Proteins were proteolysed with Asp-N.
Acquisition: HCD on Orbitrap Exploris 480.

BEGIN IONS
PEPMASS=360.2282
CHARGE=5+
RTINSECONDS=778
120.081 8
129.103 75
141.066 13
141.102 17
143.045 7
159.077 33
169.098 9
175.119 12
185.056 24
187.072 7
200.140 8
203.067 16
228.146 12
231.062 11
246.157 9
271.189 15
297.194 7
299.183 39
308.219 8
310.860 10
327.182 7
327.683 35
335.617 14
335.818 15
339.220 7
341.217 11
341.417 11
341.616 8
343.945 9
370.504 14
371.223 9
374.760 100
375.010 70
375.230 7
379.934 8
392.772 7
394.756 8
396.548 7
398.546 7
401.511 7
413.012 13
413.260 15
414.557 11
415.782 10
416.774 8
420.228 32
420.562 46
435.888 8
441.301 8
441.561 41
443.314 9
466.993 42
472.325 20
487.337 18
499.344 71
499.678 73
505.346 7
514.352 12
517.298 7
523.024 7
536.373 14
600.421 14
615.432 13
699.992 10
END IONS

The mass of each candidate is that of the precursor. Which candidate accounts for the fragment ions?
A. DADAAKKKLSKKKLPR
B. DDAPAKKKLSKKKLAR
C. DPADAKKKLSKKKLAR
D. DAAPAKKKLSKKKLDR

Choice B, DDAPAKKKLSKKKLAR. b and y ions matched: 3 for A, 15 for B, 12 for C and 2 for D.

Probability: 0.99
Ion assignments:
175.119: y1
246.157: y2
487.337: y4
615.432: y5
308.219: y5²⁺
415.782: y7²⁺
472.325: y8²⁺
536.373: y9²⁺
600.421: y10²⁺
443.314: y11³⁺
699.992: y12²⁺
466.993: y12³⁺
499.344: y13³⁺
523.024: y14³⁺
231.062: b2
228.146: y2-H2O
203.067: a2
297.194: int(PAK)
499.678: y13³⁺ isotope